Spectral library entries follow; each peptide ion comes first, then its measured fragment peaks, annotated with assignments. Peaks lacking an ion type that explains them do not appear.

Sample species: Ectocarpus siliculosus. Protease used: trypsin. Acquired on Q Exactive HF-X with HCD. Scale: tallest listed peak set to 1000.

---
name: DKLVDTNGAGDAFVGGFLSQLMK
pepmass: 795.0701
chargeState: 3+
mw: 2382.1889
moz: [185.1649, 201.1242, 213.1601, 216.0984, 217.1360, 226.1193, 242.1501, 244.0933, 244.1303, 245.1316, 262.1193, 278.1542, 329.1828, 375.2031, 391.2386, 456.2829, 519.2979, 543.7568, 606.3275, 719.4147, 843.4138, 866.4756, 923.5015, 980.5208, 1079.5905, 1086.5103, 1139.5345, 1140.5182, 1157.5461, 1226.6475, 1286.5966, 1304.6140]
y: [53, 71, 50, 74, 51, 52, 49, 49, 68, 77, 48, 85, 70, 52, 71, 97, 86, 61, 256, 156, 60, 83, 219, 1000, 273, 150, 57, 56, 295, 57, 56, 210]
ion: ["internal LV-CO", "internal LS", "internal LV", "internal TN", "internal LM-CO", "b2-H2O+", "internal QL", "internal AGD", "b2+", "internal LM", "internal GGF", "y2+", "internal LSQ", "internal AFVG", "y3+", "b4+", "y4+", "b11++", "y5+", "y6+", "b8+", "y7+", "y8+", "y9+", "y10+", "b11+", "b12-H2O+", "b12-NH3+", "b12+", "y11+", "b13-H2O+", "b13+"]
Certainty: very high